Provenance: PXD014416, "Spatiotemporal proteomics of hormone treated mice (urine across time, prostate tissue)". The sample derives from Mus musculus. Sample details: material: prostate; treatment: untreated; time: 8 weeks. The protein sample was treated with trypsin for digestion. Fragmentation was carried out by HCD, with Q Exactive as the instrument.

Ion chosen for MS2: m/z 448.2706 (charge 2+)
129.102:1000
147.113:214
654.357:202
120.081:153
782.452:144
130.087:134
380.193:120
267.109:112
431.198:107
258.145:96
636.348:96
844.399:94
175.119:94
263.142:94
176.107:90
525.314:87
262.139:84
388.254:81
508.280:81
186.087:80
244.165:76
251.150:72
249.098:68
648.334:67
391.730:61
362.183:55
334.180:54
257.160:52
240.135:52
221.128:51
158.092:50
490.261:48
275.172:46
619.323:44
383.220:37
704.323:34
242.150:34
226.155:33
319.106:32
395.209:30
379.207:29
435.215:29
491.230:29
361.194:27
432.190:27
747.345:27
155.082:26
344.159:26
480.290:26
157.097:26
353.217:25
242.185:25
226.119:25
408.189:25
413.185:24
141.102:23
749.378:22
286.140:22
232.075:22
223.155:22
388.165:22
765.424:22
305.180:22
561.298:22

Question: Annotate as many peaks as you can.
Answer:
ion	m/z
y(1)	147.113
y(2)	275.172
y(3)	388.254
y(4)	525.314
y(5)	654.357
y(6)	782.452
y(6)^2	391.730
b(2)	242.185
y(1)-18	129.102
y(1)-17	130.087
y(2)-18	257.160
y(2)-17	258.145
y(5)-18	636.348
y(6)-17	765.424
y(6)-17^2	383.220
b(3)-18	353.217
internal-EHL-18	362.183
internal-HLQ	379.207
internal-EHL	380.193

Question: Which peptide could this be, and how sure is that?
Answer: IKEHLQK
Probability correct: 98%

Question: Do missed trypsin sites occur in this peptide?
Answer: The peptide has 1, after K2.

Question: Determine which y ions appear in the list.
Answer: y1, y2, y3, y4, y5 and y6.